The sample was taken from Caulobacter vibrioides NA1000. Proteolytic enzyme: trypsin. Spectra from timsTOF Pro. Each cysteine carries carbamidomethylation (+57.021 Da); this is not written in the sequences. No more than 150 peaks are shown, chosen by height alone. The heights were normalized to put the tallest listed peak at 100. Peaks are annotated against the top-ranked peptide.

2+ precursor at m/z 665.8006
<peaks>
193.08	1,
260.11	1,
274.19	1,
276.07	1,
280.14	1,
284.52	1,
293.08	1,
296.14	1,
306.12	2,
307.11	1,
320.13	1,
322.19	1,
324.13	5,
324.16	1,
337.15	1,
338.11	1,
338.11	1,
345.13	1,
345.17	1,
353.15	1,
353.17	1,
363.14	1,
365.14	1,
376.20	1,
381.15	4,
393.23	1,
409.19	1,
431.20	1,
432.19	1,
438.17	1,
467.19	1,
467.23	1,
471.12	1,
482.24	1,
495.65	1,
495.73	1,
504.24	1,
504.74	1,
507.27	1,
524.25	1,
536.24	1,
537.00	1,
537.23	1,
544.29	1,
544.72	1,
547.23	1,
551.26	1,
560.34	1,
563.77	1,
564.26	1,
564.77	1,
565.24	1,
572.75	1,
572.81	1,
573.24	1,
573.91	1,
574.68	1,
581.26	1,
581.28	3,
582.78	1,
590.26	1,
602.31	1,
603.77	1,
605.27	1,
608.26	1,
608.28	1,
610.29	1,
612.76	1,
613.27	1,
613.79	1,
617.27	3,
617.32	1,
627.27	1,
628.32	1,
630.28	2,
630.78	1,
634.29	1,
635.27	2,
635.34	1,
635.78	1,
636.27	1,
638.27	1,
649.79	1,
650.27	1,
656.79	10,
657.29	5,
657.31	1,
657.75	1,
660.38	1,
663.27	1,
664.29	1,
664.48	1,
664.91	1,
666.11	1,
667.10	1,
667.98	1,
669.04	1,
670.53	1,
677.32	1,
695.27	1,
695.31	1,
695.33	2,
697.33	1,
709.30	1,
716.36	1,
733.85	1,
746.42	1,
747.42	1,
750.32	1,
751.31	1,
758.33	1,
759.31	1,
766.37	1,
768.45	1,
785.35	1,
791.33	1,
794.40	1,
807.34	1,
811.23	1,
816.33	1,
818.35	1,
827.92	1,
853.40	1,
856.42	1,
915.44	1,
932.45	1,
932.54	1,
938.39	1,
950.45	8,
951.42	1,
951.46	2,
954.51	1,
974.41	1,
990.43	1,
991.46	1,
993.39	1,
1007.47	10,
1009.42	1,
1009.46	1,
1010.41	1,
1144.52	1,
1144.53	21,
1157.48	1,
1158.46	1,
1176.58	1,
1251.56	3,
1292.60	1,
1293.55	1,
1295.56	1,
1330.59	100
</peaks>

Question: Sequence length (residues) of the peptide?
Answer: The peptide is 13 residues long.

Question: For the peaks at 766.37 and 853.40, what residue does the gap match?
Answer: The spacing of 87.03 matches serine (S), whose residue mass is 87.03.

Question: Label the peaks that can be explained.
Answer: 322.19 (y_2 +FR), 393.23 (y_3 +A), 581.28 (y_5 +GM), 695.33 (y_6 +N), 766.37 (y_7 +A), 853.40 (y_8 +S), 950.45 (y_9 +P), 1007.47 (y_10 +G), 504.24 (y_10^2+), 1144.53 (y_11 +H), 630.28 (y_12^2+ +D), 324.13 (b_3 +ADH), 381.15 (b_4 +G), 565.24 (b_6 +PS), 750.32 (b_8 +AN), 807.34 (b_9 +G), 938.39 (b_10 +M), 1009.42 (b_11 +A), 376.20 (y_3-NH3), 564.26 (y_5-NH3), 932.45 (y_9-H2O), 990.43 (y_10-NH3), 495.73 (y_10-NH3^2+), 563.77 (y_11-H2O^2+), 306.12 (b_3-H2O), 363.14 (b_4-H2O), 547.23 (b_6-H2O), 296.14 (a_3), 656.79 (p-H2O^2+), 1330.59 (p), 504.74 (y_10^2+ M+1), 630.78 (y_12^2+ M+1), 657.29 (p-H2O^2+ M+1), 951.46 (y_9 M+1)

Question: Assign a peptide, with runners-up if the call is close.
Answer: ADHGPSANGMAFR
Probability correct: 0.99

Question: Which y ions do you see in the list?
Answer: y2, y3, y5, y6, y7, y8, y9, y10, y11 and y12.